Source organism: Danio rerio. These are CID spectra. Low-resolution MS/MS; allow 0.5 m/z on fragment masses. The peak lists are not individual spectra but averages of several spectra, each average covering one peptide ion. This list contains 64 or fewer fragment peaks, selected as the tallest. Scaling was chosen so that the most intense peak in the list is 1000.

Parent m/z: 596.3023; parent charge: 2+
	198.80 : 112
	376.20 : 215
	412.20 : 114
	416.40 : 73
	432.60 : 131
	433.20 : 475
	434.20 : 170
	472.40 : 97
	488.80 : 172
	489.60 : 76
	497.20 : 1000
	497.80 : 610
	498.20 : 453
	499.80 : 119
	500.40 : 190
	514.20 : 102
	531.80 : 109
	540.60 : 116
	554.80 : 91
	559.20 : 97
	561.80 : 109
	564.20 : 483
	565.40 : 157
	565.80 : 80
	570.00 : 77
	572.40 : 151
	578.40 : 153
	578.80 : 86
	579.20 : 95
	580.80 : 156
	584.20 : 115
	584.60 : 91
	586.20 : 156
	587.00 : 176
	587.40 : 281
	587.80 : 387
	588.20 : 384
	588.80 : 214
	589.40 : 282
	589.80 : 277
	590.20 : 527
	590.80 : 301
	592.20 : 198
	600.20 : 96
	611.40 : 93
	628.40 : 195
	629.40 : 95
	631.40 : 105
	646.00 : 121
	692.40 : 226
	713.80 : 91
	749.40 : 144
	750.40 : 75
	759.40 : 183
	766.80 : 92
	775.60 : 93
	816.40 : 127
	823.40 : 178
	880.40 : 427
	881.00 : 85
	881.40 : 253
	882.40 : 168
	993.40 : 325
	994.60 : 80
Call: VVIGMQMGSNR (0.99)
Modified residues: none
Cleavages seen: 7 of 10
Marked peaks:
	198.80 : 112 <?>
	376.20 : 215 <y3>
	412.20 : 114 <y7^2>
	416.40 : 73 <y4-NH3>
	432.60 : 131 <?>
	433.20 : 475 <y4>
	434.20 : 170 <y4 isotope>
	472.40 : 97 <?>
	488.80 : 172 <?>
	489.60 : 76 <?>
	497.20 : 1000 <y9^2>
	497.80 : 610 <?>
	498.20 : 453 <?>
	499.80 : 119 <?>
	500.40 : 190 <b5>
	514.20 : 102 <?>
	531.80 : 109 <?>
	540.60 : 116 <?>
	554.80 : 91 <?>
	559.20 : 97 <?>
	561.80 : 109 <?>
	564.20 : 483 <y5>
	565.40 : 157 <?>
	565.80 : 80 <?>
	570.00 : 77 <?>
	572.40 : 151 <?>
	578.40 : 153 <?>
	578.80 : 86 <?>
	579.20 : 95 <?>
	580.80 : 156 <?>
	584.20 : 115 <?>
	584.60 : 91 <?>
	586.20 : 156 <?>
	587.00 : 176 <?>
	587.40 : 281 <parent-H2O^2>
	587.80 : 387 <?>
	588.20 : 384 <parent-NH3^2>
	588.80 : 214 <?>
	589.40 : 282 <?>
	589.80 : 277 <?>
	590.20 : 527 <?>
	590.80 : 301 <?>
	592.20 : 198 <?>
	600.20 : 96 <?>
	611.40 : 93 <b6-NH3>
	628.40 : 195 <b6>
	629.40 : 95 <b6 isotope>
	631.40 : 105 <?>
	646.00 : 121 <?>
	692.40 : 226 <y6>
	713.80 : 91 <?>
	749.40 : 144 <?>
	750.40 : 75 <?>
	759.40 : 183 <b7>
	766.80 : 92 <?>
	775.60 : 93 <?>
	816.40 : 127 <b8>
	823.40 : 178 <y7>
	880.40 : 427 <y8>
	881.00 : 85 <?>
	881.40 : 253 <?>
	882.40 : 168 <?>
	993.40 : 325 <y9>
	994.60 : 80 <y9 isotope>